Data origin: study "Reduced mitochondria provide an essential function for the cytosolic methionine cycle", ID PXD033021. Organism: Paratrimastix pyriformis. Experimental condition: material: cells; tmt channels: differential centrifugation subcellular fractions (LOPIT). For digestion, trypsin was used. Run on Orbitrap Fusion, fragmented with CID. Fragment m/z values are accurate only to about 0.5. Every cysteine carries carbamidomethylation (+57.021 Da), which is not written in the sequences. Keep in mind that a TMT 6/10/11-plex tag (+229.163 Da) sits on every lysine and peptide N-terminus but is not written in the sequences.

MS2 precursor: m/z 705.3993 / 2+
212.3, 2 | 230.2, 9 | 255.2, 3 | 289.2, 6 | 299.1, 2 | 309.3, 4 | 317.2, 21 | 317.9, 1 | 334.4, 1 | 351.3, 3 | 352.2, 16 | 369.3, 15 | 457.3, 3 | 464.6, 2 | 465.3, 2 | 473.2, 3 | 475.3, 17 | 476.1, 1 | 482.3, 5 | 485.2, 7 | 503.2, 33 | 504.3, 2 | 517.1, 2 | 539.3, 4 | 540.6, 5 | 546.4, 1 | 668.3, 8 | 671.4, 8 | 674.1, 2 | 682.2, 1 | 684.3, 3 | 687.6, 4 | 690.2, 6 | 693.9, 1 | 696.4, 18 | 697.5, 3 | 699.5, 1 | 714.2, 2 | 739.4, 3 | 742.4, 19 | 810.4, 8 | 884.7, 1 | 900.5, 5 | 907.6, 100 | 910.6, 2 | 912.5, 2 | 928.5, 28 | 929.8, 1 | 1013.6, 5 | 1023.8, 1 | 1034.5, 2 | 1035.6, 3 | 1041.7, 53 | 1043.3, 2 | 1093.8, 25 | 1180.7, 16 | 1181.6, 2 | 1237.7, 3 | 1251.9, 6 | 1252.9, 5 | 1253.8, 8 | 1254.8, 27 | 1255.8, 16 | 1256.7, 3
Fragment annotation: 255.2 y2-NH3 | 289.2 a1 | 317.2 b1 | 351.3 y3-H2O | 352.2 y3-NH3 | 369.3 y3 | 475.3 a2 | 482.3 y4 | 485.2 b2-H2O | 503.2 b2 | 504.3 b2 isotope | 668.3 y5 | 671.4 b4 | 696.4 prec-H2O 2+ | 739.4 y6 | 742.4 b5 | 810.4 y7 | 900.5 a6 | 907.6 y8 | 910.6 b6-H2O | 928.5 b6 | 1013.6 a7 | 1041.7 b7 | 1093.8 y9
Candidate sequences: {"SWPAAWLPPR": "high"}
Mods: only the fixed ones | Elemental formula: C66[13C]4H101N16[15N]O14 | Theoretical neutral mass: 1408.7818 Da | Cleavages seen: 7 of 9 | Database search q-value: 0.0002 | Protein match: Ribosome production factor 1 (PAPYR_6219, A0ABQ8UI52) | Residues: 444-453 | Protein's organism: Paratrimastix pyriformis | Neutral mass: 1408.784 Da | Residues the ladder does not order: P8-R10